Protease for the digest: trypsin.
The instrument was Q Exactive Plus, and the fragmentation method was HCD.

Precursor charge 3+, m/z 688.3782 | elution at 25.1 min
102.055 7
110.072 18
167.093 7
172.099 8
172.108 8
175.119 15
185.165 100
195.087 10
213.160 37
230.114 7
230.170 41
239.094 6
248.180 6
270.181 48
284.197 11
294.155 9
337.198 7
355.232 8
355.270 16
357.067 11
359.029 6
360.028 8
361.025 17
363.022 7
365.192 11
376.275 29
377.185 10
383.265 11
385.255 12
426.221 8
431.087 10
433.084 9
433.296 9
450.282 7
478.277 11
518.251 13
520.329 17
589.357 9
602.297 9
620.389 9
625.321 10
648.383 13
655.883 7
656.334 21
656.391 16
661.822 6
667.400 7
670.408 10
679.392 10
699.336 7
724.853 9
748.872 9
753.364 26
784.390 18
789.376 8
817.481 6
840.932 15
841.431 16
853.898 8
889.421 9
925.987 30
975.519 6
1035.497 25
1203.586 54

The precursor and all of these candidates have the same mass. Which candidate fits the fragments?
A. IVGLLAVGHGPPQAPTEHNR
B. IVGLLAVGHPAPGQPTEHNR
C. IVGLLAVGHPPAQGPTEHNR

B; IVGLLAVGHPAPGQPTEHNR. Matched b and y ions: 16 for A, 18 for B and 16 for C.

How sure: almost certain, 99%
Annotated peaks: {"y1": 175.119, "y3": 426.221, "y6": 753.364, "y6^2+": 377.185, "y9": 1035.497, "y9^2+": 518.251, "y11": 1203.586, "y11^2+": 602.297, "y13^2+": 699.336, "y14^2+": 748.872, "y15^2+": 784.390, "y16^2+": 840.932, "y18^2+": 925.987, "y19^2+": 975.519, "b2": 213.160, "b3": 270.181, "b4": 383.265, "b14^2+": 655.883, "y12-18^2+": 661.822, "a2": 185.165, "a4": 355.270, "internal GH-28": 167.093, "internal GH": 195.087, "internal GLL": 284.197, "internal VGH": 294.155, "internal GLLA": 355.232, "internal AVGH": 365.192, "immonium E": 102.055, "immonium H": 110.072, "y16^2+ isotope": 841.431}